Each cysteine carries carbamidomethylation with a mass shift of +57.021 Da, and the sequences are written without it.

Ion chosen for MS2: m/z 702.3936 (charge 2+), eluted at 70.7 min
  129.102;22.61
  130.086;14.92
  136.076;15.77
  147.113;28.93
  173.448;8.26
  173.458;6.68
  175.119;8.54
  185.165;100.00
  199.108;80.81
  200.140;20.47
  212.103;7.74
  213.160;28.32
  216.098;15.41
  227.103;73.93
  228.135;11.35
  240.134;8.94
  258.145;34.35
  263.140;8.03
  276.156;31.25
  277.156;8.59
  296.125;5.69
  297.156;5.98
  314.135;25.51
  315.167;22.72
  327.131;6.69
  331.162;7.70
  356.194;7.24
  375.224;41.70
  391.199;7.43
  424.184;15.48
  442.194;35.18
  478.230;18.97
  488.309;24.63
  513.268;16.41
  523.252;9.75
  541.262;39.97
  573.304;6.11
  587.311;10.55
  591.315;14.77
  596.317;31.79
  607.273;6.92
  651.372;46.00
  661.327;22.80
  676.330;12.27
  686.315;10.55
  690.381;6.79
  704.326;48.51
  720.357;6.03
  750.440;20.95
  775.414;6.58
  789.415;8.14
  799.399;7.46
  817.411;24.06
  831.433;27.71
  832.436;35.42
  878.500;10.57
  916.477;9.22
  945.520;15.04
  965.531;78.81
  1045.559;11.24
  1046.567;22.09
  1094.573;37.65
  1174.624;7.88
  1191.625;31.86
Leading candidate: IVPESQVYIVEK, 0.99
Chemical formula: C65H106N14O20
Calculated mass: 1402.7708 Da
Error: +1.3 ppm
Explained intensity: 72%
Bond coverage: 10 of 11
Measured neutral mass: 1402.773 Da
Interpreted peaks:
147.113	y1
276.156	y2
375.224	y3
488.309	y4
651.372	y5
750.440	y6
878.500	y7
965.531	y8
1094.573	y9
1191.625	y10
596.317	y10++
213.160	b2
916.477	b8
129.102	y1-H2O
130.086	y1-NH3
258.145	y2-H2O
587.311	y10-H2O++
185.165	a2
199.108	int. PE-CO
216.098	int. SQ
227.103	int. PE
263.140	int. VY
277.156	int. YI
296.125	int. PES-H2O
297.156	int. SQV-H2O
314.135	int. PES
315.167	int. SQV
391.199	int. QVY
442.194	int. PESQ
478.230	int. SQVY
541.262	int. PESQV
704.326	int. PESQVY
136.076	immonium Y
Likely interfering peptide: NLQTLGIGGGEVSR [z=2] - y1 175.119, b2 228.135, b3 356.194, y7 661.327, y9 831.433, y11 1045.559

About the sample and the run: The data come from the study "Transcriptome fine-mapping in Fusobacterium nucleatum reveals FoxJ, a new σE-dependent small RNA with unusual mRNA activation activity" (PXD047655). The specimen is from Fusobacterium nucleatum subsp. nucleatum ATCC 23726. Experimental condition: strain: ATCC 23726; material: cells; genome: NZ_CP028109.1. The proteins underwent trypsin digestion. Mass spectrometer Orbitrap Fusion, fragmentation HCD.